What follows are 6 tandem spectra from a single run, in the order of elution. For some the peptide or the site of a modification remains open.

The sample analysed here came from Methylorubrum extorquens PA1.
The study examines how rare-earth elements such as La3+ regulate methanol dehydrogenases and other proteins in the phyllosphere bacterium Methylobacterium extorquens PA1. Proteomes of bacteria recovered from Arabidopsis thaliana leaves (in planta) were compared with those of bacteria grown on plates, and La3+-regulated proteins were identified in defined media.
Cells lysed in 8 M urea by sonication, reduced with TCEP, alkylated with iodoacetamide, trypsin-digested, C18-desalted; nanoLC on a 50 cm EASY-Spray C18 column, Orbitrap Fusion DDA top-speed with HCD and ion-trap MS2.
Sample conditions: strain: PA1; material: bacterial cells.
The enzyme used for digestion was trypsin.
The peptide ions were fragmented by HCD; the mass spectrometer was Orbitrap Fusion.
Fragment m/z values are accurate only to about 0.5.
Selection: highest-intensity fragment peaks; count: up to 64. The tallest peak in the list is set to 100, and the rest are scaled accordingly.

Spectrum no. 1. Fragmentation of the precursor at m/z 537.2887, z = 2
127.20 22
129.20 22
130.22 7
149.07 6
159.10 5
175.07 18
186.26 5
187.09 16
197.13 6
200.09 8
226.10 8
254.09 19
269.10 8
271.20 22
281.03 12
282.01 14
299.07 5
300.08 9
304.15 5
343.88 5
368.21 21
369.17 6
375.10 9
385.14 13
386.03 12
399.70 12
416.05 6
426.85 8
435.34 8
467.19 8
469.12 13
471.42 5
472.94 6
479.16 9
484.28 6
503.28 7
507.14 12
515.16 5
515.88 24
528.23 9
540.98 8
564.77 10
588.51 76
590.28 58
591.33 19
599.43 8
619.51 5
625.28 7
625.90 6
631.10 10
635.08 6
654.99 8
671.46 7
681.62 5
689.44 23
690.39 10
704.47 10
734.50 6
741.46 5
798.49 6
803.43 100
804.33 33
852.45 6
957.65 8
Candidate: (carb)-VKNVSQAER
Reliability: 80%
Lower-ranked matches: VK(carb)NVSQAER [10%]
The doubt is over which residue is modified.
Source protein: Large ribosomal subunit protein uL3 (rplC, A9W4Q1); Organism: Methylorubrum extorquens; Neutral mass: 1072.563 Da
Peaks accounted for (first sequence): 175.07 (y1), 254.09 (b2-NH3), 271.20 (b2), 304.15 (y2), 368.21 (b3-NH3), 369.17 (b3-NH3 13C), 375.10 (y3), 385.14 (b3), 467.19 (b4-NH3), 484.28 (b4), 503.28 (y4), 528.23 (precursor-H2O++), 590.28 (y5), 591.33 (y5 13C), 689.44 (y6), 690.39 (y6 13C), 803.43 (y7), 804.33 (y7 13C)

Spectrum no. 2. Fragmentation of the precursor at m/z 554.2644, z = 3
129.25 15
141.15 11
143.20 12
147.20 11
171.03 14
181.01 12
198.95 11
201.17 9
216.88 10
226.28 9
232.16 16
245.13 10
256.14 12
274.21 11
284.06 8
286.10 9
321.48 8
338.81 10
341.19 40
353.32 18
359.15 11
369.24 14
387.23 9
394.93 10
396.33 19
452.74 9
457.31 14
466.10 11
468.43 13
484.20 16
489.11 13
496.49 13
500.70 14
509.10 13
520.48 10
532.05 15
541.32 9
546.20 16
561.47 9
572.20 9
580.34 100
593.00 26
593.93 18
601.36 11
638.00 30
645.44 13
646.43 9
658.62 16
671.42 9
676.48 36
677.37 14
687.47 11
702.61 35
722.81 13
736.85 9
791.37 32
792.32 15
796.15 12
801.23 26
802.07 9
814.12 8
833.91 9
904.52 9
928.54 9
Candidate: ESGIDPASLN(deam)GSGKDGR
Reliability: 98%
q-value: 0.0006; Neutral mass: 1659.771 Da
Peaks accounted for: 232.16 (y2), 256.14 (b3-H2O), 274.21 (b3), 369.24 (b4-H2O), 387.23 (b4), 396.33 (y8++), 452.74 (y9++), 484.20 (b5-H2O or b10-H2O++), 496.49 (y10++), 532.05 (y11++ or y5), 580.34 (y12++), 601.36 (y6-H2O), 638.00 (y13++), 676.48 (y7), 677.37 (y7 13C), 722.81 (y15++), 791.37 (y8), 792.32 (y8 13C), 904.52 (y9)

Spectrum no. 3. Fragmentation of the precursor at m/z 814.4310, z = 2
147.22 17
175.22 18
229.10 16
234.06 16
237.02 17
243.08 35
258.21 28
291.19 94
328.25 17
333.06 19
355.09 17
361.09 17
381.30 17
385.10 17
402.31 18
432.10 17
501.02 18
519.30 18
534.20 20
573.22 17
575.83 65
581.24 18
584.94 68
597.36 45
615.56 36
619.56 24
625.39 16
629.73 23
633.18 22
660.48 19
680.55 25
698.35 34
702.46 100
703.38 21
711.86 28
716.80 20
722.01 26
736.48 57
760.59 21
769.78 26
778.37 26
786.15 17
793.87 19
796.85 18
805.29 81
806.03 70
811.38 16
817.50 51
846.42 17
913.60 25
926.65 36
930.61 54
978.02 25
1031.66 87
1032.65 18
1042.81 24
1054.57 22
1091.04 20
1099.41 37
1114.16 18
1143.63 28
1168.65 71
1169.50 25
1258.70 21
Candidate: GVGFVHTLN(deam)GSGVAVGR
Reliability: 95%
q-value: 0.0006; Source protein: Serine--tRNA ligase (serS, A9VY49); Organism: Methylorubrum extorquens; Neutral mass: 1626.847 Da
Peaks accounted for: 175.22 (y1), 402.31 (y4), 584.94 (y12++), 597.36 (b6), 698.35 (b7), 702.46 (y8), 703.38 (y8 13C), 736.48 (y15++), 786.15 (y16++), 805.29 (precursor-H2O++), 811.38 (b8), 817.50 (y9), 926.65 (b9), 930.61 (y10), 1031.66 (y11), 1032.65 (y11 13C), 1168.65 (y12), 1169.50 (y12 13C)

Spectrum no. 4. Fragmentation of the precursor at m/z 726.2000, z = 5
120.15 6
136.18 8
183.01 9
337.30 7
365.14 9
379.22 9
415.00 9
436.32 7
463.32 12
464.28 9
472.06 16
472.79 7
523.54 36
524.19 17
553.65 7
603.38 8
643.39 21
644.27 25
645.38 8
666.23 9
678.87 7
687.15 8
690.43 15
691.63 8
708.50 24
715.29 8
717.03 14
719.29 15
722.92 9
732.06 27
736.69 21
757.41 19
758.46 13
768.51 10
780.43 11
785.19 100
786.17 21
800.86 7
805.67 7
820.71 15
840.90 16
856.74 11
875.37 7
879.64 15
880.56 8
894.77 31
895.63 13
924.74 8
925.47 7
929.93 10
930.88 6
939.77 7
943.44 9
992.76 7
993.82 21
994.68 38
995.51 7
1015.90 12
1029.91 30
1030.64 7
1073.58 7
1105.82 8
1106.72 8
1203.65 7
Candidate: SRDGLDLVSYLSRPLDAQAPGPLVLLVHGGPWAR with an M+1 precursor
Reliability: 90%
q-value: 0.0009; Neutral mass: 3625.964 Da (M+1 peak)
Peaks accounted for: 136.18 (imm. Y), 379.22 (b7++), 643.39 (y6), 644.27 (b6), 645.38 (b6 13C), 719.29 (b20+++), 732.06 (b13++), 736.69 (y14++), 757.41 (b7), 780.43 (y7), 785.19 (y15++), 820.71 (y16++), 840.90 (y24+++), 879.64 (y8), 880.56 (y8 13C), 894.77 (b16++), 925.47 (b9-H2O), 929.93 (b17++), 943.44 (b9), 992.76 (y9), 1029.91 (b19++), 1105.82 (y10)

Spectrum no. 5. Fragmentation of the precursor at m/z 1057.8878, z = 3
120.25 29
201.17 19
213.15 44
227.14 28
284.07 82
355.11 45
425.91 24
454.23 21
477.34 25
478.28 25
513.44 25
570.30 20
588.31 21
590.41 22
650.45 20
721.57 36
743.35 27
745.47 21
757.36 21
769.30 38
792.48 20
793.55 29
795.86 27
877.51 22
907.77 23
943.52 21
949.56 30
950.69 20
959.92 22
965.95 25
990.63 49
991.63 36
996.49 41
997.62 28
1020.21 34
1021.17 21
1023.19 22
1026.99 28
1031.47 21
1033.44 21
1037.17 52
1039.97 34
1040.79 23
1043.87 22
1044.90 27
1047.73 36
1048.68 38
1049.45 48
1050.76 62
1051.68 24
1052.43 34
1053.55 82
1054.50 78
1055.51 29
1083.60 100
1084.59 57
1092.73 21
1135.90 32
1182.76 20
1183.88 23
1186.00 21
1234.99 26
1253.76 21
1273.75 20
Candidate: LHLNATLGGIGPEVFDPDAAVSGFAMLSATAK with an M+1 precursor
Reliability: 90%
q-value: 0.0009; Neutral mass: 3170.642 Da (M+1 peak)
Peaks accounted for: 120.25 (imm. F), 201.17 (y2-NH3), 477.34 (y5), 478.28 (b4), 590.41 (y6), 650.45 (b6), 721.57 (y7), 745.47 (b7-H2O), 769.30 (y16++), 792.48 (y8), 877.51 (b9), 949.56 (y19++), 959.92 (b19++), 990.63 (b10), 991.63 (b10 13C), 996.49 (y10), 997.62 (y10 13C), 1020.21 (y31+++), 1044.90 (b21++), 1047.73 (b11), 1083.60 (y11), 1084.59 (y11 13C), 1182.76 (y12), 1253.76 (y13), 1273.75 (b13)

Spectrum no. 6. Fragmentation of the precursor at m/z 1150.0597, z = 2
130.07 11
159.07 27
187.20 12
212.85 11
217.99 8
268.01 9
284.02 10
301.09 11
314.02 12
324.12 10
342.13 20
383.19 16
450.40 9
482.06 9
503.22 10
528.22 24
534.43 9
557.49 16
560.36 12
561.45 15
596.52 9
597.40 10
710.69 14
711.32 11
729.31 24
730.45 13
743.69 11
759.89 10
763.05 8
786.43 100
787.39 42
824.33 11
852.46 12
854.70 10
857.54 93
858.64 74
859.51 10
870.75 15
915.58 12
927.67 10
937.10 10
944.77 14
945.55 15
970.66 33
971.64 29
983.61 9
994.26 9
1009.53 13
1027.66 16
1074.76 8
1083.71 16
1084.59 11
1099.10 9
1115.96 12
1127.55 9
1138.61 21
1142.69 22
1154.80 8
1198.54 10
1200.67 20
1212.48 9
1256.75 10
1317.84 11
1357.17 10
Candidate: (fo)-SPEWNSDTVTAILAPEGVDAAK
Reliability: 90%
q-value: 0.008; Neutral mass: 2298.105 Da
Peaks accounted for: 159.07 (imm. W), 324.12 (b3-H2O), 342.13 (b3), 503.22 (y5), 528.22 (b4), 560.36 (y6), 711.32 (b6-H2O), 729.31 (b6), 730.45 (b6 13C), 786.43 (y8), 787.39 (y8 13C), 857.54 (y9), 945.55 (b8), 970.66 (y10), 1083.71 (y11), 1084.59 (y11 13C), 1127.55 (b10-H2O), 1154.80 (y12), 1198.54 (b11-H2O)